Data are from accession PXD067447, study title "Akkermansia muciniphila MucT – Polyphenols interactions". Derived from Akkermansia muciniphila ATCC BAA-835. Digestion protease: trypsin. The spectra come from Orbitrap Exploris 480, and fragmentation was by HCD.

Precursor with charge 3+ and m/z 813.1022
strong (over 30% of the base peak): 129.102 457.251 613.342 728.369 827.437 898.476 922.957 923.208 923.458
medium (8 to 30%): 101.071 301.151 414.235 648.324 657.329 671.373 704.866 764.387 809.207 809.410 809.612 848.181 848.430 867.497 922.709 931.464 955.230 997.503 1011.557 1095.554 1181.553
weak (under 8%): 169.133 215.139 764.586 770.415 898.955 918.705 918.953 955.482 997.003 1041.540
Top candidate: TAQLKEPVC[Propionamide]QGSLLAVDGVPGAGR
Posterior probability: 0.90
Other possibilities: none
Calculated mass: 2436.2795 Da | Matched intensity: 45% | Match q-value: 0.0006 | From protein: exo-alpha-sialidase (Amuc_1835, B2UN42) | Location: 569-592 | Protein's organism: Akkermansia muciniphila | Observed mass: 2436.285 Da | Order not shown by the fragments: T1-Q3, K5-E6, P7-V8, Q10-S12, G18-V19, P20-R24
Fragment matches: 101.071 [Q immonium]; 301.151 [b3]; 414.235 [b4]; 457.251 [y5]; 613.342 [y7]; 648.324 [b12-H2O^2]; 657.329 [b12^2]; 671.373 [b6]; 704.866 [b13-H2O^2]; 728.369 [y8]; 770.415 [b14^2]; 827.437 [y9]; 867.497 [b8]; 898.476 [y10]; 1011.557 [y11]; 1041.540 [b9]